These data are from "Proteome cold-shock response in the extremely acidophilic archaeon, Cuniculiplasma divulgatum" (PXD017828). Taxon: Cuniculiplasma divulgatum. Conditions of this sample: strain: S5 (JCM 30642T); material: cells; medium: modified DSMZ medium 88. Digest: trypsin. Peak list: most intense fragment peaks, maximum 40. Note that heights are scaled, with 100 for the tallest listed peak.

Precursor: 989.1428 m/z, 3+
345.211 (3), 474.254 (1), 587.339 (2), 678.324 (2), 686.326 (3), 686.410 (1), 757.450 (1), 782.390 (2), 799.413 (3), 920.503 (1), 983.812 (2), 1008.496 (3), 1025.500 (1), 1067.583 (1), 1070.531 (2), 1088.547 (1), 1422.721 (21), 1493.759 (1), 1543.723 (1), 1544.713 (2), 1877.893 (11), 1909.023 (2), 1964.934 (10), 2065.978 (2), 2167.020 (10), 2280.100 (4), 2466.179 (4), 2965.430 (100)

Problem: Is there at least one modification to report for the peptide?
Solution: No modification to report.

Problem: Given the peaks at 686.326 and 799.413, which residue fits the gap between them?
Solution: The separation is 113.087, consistent with leucine or isoleucine (L/I) at residue mass 113.084.

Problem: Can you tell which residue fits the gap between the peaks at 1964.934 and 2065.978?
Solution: Subtraction gives 101.044, which matches the residue mass of threonine (T) (101.048).

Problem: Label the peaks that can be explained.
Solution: {"y3 +TPK": 345.21, "y4 +E": 474.25, "y5 +I": 587.34, "y6 +V": 686.41, "y7 +A": 757.45, "y8 +Y": 920.50, "y9 +F": 1067.58, "y12 +PEE": 1422.72, "y13 +A": 1493.76, "y17": 1877.89, "y18 +S": 1964.93, "y19 +T": 2065.98, "y20 +T": 2167.02, "y21 +I": 2280.10, "y22 +W": 2466.18, "b6": 686.33, "b7 +I": 799.41, "b10 +TTS": 1088.55, "b15": 1543.72, "b7-NH3": 782.39, "b10-H2O": 1070.53, "precursor": 2965.43}

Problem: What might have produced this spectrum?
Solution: ANNSLWITTSPGDDAPEEFYAVIETPK
Certainty: near certain, 99%

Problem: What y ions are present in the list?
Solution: y3, y4, y5, y6, y7, y8, y9, y12, y13, y17, y18, y19, y20, y21 and y22.

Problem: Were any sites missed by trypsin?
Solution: None present.

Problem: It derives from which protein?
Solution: Inorganic pyrophosphatase (ppa, A0A1N5T5Z9), residues 2 to 28.